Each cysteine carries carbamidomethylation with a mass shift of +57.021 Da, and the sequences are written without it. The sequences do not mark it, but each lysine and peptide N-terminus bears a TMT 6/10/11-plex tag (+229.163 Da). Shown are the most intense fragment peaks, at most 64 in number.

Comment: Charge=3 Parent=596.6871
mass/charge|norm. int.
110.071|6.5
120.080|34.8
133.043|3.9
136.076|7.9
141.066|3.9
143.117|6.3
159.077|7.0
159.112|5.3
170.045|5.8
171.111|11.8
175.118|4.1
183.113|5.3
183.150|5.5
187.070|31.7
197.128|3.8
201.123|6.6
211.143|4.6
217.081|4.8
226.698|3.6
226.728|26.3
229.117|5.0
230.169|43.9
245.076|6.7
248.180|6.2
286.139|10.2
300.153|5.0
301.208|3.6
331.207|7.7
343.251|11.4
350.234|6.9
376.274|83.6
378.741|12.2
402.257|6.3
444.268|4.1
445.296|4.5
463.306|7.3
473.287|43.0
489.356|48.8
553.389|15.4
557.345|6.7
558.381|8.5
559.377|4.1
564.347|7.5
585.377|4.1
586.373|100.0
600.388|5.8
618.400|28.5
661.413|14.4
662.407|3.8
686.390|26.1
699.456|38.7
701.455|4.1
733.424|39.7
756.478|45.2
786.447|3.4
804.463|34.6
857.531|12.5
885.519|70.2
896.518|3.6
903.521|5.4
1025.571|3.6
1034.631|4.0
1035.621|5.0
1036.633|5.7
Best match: ATAIIGEVADELK
ID confidence: almost certain, 99%
Modified residues: only the fixed ones
Molecular formula: C74[13C]8H140N16[15N]2O25
Theoretical neutral mass: 1787.0446 Da
Share of listed intensity explained: 72%
Backbone bonds with an ion: 12 of 12
Observed mass: 1787.039 Da
Fragment assignments:
586.373 b4
376.274 y1
885.519 b7
489.356 y2
756.478 b6
230.169 tag ion
473.287 b3
733.424 y4
699.456 b5
804.463 y5
187.070 GE internal
618.400 y3
857.531 a7
171.111 IG internal
286.139 GEV internal
558.381 a4
159.077 GE-CO internal
245.076 DE internal
201.123 EV-CO internal
402.257 b2
143.117 IG-CO internal
600.388 y3-H2O
903.521 y6
300.153 IGE internal
229.117 EV internal
217.081 DE-CO internal
445.296 a3
559.377 a4 isotope
301.208 b1
786.447 y5-H2O

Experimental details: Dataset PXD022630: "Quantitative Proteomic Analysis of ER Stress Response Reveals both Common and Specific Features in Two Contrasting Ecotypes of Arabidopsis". Sample species: Arabidopsis thaliana. Experimental condition: material: whole seedlings. The proteins were cleaved with trypsin. The spectra come from Q Exactive, and fragmentation was by HCD.